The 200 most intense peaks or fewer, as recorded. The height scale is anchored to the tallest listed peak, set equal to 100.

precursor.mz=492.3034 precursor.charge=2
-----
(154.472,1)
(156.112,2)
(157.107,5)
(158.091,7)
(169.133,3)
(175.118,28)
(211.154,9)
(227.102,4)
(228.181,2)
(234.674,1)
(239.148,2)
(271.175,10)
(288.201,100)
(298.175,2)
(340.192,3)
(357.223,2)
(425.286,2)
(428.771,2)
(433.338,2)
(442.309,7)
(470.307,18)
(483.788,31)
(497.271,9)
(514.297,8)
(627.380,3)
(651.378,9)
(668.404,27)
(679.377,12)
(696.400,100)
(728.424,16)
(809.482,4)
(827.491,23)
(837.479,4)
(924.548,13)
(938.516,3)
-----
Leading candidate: RVTIPEIR
Estimated probability: 99%
Modifications: none
Molecular formula: C43H78N14O12
Precursor error: -0.1 ppm
Intensity explained: 89%
Backbone bonds with an ion: 6 of 7
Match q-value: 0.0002
Assigned peaks: 157.107 y1-H2O; 158.091 y1-NH3; 175.118 y1; 227.102 int. PE; 228.181 a2; 239.148 b2-NH3; 271.175 y2-NH3; 288.201 y2; 340.192 b3-NH3; 357.223 b3; 442.309 a4; 470.307 b4; 483.788 precursor-NH3^2+; 497.271 y4-NH3; 514.297 y4; 627.380 y5; 668.404 a6; 679.377 b6-NH3; 696.400 b6; 728.424 y6; 809.482 b7; 827.491 y7

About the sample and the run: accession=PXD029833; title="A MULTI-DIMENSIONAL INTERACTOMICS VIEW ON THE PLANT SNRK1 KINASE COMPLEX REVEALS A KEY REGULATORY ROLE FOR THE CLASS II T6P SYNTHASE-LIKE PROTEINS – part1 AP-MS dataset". The origin of the sample is Arabidopsis thaliana. Proteins were proteolysed with trypsin.